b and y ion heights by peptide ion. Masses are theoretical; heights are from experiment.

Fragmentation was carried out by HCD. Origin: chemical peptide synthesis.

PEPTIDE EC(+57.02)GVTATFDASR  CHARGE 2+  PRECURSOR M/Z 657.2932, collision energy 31
175.119,41 y1
262.151,6 y2
290.081,18 b2
333.188,28 y3
347.102,21 b3
446.170,7 b4
448.215,15 y4
595.283,20 y5
696.331,34 y6
767.368,37 y7
868.416,100 y8
967.484,8 y9
1024.506,35 y10
1184.536,1 y11

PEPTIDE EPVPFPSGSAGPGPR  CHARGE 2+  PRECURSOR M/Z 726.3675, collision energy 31
175.119,35 y1
227.103,12 b2
272.172,5 y2
326.171,4 b3
329.193,1 y3
423.224,5 b4
426.246,3 y4
441.725,34 y10++
483.267,5 y5
515.259,3 y11++
554.305,5 y6
563.786,11 y12++
613.320,3 y13++
641.337,2 y7
667.345,1 b6
698.358,10 y8
785.390,10 y9
882.443,100 y10
898.430,1 b9
969.468,1 b10
1029.511,9 y11
1126.564,53 y12
1225.632,1 y13
1277.616,2 b14

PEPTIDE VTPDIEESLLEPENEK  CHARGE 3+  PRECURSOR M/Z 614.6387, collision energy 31
147.113,22 y1
201.123,33 b2
260.124,3 y4++
276.155,2 y2
298.176,16 b3
308.650,7 y5++
390.198,13 y3
413.203,4 b4
519.241,4 y4
526.287,13 b5
616.294,100 y5
655.330,3 b6
715.357,1 y12++
745.336,18 y6
784.372,7 b7
858.420,21 y7
871.404,20 b8
984.488,9 b9
1058.536,9 y9
1187.579,3 y10
1544.733,1 y13

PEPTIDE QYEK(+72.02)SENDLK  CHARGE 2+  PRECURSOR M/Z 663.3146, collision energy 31
147.113,58 y1
260.197,59 y2
292.129,9 b2
375.224,10 y3
419.185,1 b6++
421.172,20 b3
453.232,11 y7++
476.206,1 b7++
489.267,24 y4
517.754,2 y8++
618.309,25 y5
705.341,100 y6
708.320,1 b5
837.362,2 b6
905.457,35 y7
951.405,1 b7
1034.500,32 y8
1066.432,1 b8
1179.516,2 b9
1197.563,9 y9

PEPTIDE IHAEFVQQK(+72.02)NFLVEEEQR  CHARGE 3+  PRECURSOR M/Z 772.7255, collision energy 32
175.119,35 y1
226.119,8 b4++
251.150,36 b2
281.135,1 y4++
303.178,26 y2
322.187,19 b3
349.187,7 b6++
395.190,8 y6++
413.216,4 b7++
432.220,12 y3
451.230,21 b4
451.733,2 y7++
477.246,6 b8++
525.267,3 y8++
561.263,36 y4
577.304,18 b9++
582.288,5 y9++
598.298,43 b5
634.325,11 b10++
682.346,2 y10++
690.305,100 y5
697.367,52 b6
707.859,27 b11++
764.401,4 b12++
789.374,99 y6
825.425,35 b7
902.458,70 y7
933.473,1 y14++
953.484,39 b8
1007.499,1 b16++
1033.513,1 y16++
1049.526,40 y8
1153.600,5 b9
1163.569,35 y9
1267.643,7 b10
1363.685,9 y10
1414.711,5 b11
1491.744,3 y11

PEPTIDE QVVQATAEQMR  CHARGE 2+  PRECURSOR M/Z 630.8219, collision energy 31
175.119,21 y1
228.134,89 b2
306.159,6 y2
327.203,32 b3
368.176,2 y6++
434.218,16 y3
455.261,2 b4
467.724,3 y8++
517.258,1 y9++
526.298,1 b5
563.261,21 y4
566.793,1 y10++
634.298,29 y5
698.383,1 b7
735.345,66 y6
806.383,82 y7
827.426,1 b8
934.441,76 y8
1033.510,100 y9
1132.578,5 y10

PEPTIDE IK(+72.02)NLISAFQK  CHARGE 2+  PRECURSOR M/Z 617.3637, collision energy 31
147.113,50 y1
275.171,15 y2
314.207,77 b2
327.713,1 b5++
371.229,5 b6++
422.240,24 y3
428.250,47 b3
493.277,20 y4
541.334,21 b4
560.822,17 y9++
580.309,67 y5
693.393,49 y6
806.477,31 y7
812.488,2 b7
920.520,100 y8
959.556,13 b8
1120.636,31 y9

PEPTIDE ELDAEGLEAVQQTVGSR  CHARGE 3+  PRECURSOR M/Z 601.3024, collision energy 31
175.119,80 y1
209.624,3 y4++
243.134,21 b2
260.148,4 y5++
262.151,51 y2
319.172,70 y3
324.177,7 y6++
358.161,21 b3
418.241,29 y4
429.198,28 b4
437.741,4 y8++
519.289,42 y5
558.241,15 b5
594.323,4 y11++
615.262,26 b6
622.833,2 y12++
647.347,78 y6
728.346,10 b7
775.406,100 y7
836.929,2 y16++
857.389,21 b8
874.474,19 y8
928.426,25 b9
945.511,11 y9
1027.494,12 b10
1074.554,16 y10
1187.638,3 y11